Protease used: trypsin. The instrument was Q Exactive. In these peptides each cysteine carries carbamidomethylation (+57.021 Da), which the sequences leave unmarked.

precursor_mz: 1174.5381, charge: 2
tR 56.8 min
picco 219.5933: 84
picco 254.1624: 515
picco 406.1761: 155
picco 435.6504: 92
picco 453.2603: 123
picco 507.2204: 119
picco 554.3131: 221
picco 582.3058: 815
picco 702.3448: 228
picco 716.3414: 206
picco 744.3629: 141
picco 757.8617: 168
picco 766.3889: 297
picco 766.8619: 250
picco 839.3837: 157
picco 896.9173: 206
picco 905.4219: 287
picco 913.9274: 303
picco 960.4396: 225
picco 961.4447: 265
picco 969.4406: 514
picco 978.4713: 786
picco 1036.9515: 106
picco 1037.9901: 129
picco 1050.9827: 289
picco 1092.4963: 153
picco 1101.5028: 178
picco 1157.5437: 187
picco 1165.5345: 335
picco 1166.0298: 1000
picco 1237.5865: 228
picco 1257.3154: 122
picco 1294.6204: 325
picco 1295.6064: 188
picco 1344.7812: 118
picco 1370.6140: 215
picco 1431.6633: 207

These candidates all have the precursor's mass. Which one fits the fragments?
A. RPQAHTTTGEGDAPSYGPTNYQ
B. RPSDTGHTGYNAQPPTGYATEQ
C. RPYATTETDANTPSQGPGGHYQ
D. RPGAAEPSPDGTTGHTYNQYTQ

D = RPGAAEPSPDGTTGHTYNQYTQ. The matched b and y ions number 3 for A, 2 for B, 2 for C and 15 for D.

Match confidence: 99%
What each peak is:
- b2, 254.1624
- internal YNQ, 406.1761
- b5, 453.2603
- internal TYNQ, 507.2204
- b6, 582.3058
- b15^2+, 716.3414
- b16-18^2+, 757.8617
- b8, 766.3889
- b16^2+, 766.8619
- b17-18^2+, 839.3837
- b18-17^2+, 896.9173
- b18^2+, 905.4219
- b19-18^2+, 960.4396
- b10-17, 961.4447
- b19^2+, 969.4406
- b10, 978.4713
- b20^2+, 1050.9827
- b21-18^2+, 1092.4963
- b21^2+, 1101.5028
- parent-18^2+, 1165.5345
- parent-17^2+, 1166.0298
- b13, 1237.5865
- b14, 1294.6204
- y12, 1370.6140
- b15, 1431.6633